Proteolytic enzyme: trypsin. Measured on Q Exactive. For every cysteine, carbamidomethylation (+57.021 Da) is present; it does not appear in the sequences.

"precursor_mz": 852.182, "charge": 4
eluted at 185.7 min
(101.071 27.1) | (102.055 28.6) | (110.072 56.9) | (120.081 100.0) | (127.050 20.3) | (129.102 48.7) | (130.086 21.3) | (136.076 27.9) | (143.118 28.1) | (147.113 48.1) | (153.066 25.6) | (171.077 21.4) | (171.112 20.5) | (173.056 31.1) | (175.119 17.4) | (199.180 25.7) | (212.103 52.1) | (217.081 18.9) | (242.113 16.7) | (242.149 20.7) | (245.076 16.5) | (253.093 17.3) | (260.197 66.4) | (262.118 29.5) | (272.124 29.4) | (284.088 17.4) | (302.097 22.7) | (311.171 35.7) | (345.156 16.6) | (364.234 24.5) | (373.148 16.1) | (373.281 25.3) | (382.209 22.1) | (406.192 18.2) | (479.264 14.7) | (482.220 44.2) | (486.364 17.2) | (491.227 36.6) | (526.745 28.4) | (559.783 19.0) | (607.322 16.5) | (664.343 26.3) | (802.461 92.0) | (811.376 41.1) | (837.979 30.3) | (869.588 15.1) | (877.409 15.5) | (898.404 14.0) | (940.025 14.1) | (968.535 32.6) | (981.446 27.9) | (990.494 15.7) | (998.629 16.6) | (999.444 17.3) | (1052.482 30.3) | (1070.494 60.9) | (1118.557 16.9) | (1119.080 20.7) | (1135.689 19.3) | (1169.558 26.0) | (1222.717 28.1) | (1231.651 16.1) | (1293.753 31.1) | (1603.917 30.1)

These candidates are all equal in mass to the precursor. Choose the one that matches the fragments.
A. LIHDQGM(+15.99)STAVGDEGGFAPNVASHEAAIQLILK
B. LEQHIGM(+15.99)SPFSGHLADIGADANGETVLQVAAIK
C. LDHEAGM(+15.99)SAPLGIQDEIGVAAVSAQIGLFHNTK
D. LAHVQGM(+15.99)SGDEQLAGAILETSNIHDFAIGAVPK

A, sequence LIHDQGM(+15.99)STAVGDEGGFAPNVASHEAAIQLILK. Counting the matched b and y ions gives 24 for A, 3 for B, 1 for C and 1 for D.

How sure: near certain
Peak labels:
120.081: imm. F
802.461: y15²⁺
260.197: y2
1070.494: b10
110.072: imm. H
212.103: int(PN)
129.102: y1-H2O
147.113: y1
811.376: b7
491.227: b9-H2O²⁺
311.171: int(PNV)
968.535: y19²⁺
1293.753: y12
173.056: int(GD)
837.979: y16²⁺
1052.482: b10-H2O
1603.917: y15
262.118: int(GGF)
272.124: int(VGD)
102.055: imm. E
526.745: b10-H2O²⁺
143.118: int(AV-CO)
1222.717: y11
981.446: b9-H2O
101.071: imm. Q
664.343: b6
1169.558: b11
199.180: a2
373.281: y3
364.234: b3
302.097: int(GDE)
382.209: int(APNV)
130.086: y1-NH3
1119.080: y22²⁺
242.149: int(IQ)
171.112: int(AV)
1135.689: y10
217.081: int(DE-CO)
406.192: b7²⁺
284.088: int(GDE-H2O)
253.093: int(HD)
486.364: y4
998.629: y9
607.322: b5
245.076: int(DE)
869.588: y8
479.264: b4
940.025: y18²⁺
898.404: b8